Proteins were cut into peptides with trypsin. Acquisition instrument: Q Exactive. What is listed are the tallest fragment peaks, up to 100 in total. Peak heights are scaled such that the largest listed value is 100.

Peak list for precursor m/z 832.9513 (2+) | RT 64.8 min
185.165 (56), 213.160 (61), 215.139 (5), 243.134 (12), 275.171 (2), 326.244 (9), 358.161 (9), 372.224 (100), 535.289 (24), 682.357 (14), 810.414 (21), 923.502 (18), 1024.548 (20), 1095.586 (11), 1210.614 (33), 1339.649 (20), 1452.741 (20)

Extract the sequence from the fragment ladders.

A neutral mass of 1663.888 Da follows from the precursor at m/z 832.9513 with charge 2+.

y-ion ladder, read starting at the C-terminus, from H2O plus a proton (19.018):
y? 275.171: +256.153 = a gap that fits K + Q (order open)
y? 372.224: +97.053 = P
y? 535.289: +163.065 = Y
y? 682.357: +147.068 = F
y? 810.414: +128.057 = Q
y? 923.502: +113.088 = L/I
y? 1024.548: +101.046 = T
y? 1095.586: +71.038 = A
y? 1210.614: +115.028 = perhaps D
y? 1339.649: +129.035 = E
y? 1452.741: +113.092 = L/I
Last y ion to MH+: 212.15 = a gap that fits L/I + V (order open)

Series: b; read from: N-terminus; start: a proton (1.007):
b2 213.160: +212.153 = a gap that fits L/I + V (order open)
b3 326.244: +113.084 = L/I

Reading, N- to C-terminus: <gap 212.153>LE<gap 115.028>ATLQFYP<gap 256.153> (unresolved stretches are given as masses). Mass does not tell L from I, so L stands for either.

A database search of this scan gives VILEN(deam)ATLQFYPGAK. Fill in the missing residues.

VI accounts for the 212.153 gap (calc. 212.152).
N(deam) accounts for the 115.028 gap (calc. 115.027).
GAK accounts for the 256.153 gap (calc. 256.154).
Its calculated mass is 1663.882 Da, and the precursor gives 1663.888.

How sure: 99%
Identified fragments:
ion	m/z
a2	185.165
b2	213.160
TL internal	215.139
LE internal	243.134
y3	275.171
b3	326.244
LEN(deam) internal	358.161
y4	372.224
y5	535.289
y6	682.357
y7	810.414
y8	923.502
y9	1024.548
y10	1095.586
y11	1210.614
y12	1339.649
y13	1452.741